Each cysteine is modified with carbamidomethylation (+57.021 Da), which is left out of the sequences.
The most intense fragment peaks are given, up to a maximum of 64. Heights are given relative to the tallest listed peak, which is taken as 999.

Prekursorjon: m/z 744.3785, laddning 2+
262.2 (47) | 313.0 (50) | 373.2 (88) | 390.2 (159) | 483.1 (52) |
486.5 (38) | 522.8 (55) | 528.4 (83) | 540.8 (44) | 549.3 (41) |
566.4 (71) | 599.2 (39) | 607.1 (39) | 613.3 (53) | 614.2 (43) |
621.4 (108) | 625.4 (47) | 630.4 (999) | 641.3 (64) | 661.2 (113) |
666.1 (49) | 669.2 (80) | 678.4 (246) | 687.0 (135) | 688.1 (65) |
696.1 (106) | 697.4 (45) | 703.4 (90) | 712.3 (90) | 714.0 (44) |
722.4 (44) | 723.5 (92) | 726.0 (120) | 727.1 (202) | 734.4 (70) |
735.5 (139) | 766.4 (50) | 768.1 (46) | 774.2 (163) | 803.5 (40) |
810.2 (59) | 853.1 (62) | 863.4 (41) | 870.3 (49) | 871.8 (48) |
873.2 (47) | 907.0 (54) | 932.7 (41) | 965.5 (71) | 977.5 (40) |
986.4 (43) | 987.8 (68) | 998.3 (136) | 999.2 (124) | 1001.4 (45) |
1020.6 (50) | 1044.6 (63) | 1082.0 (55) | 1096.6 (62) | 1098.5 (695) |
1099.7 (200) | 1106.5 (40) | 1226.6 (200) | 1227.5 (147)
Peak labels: 262.2 (y2), 390.2 (y3), 661.2 (y5), 1044.6 (y9), 522.8 (y9²⁺), 566.4 (y10²⁺), 630.4 (y12²⁺), 1098.5 (b11), 1226.6 (b12), 373.2 (y3-NH3), 621.4 (y12-H2O²⁺), 965.5 (b10-H2O), 735.5 (prec-H2O²⁺), 1099.7 (b11 13C), 1227.5 (b12 13C)
Putative peptide: IDGASGNVLRDQKD
Match probability: 99%
PTMs: none | Monoisotopic mass: 1486.7376 Da | Precursor mass error: +3.3 ppm | Matched intensity: 48% | Backbone bonds with an ion: 6 of 13 | Order not shown by the fragments: I1-D2, G3-A4, G6-L9, R10-D11, K13-D14

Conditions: The protease here was trypsin. Instrument and fragmentation method: LTQ Orbitrap, CID. Fragment m/z values are accurate only to about 0.5.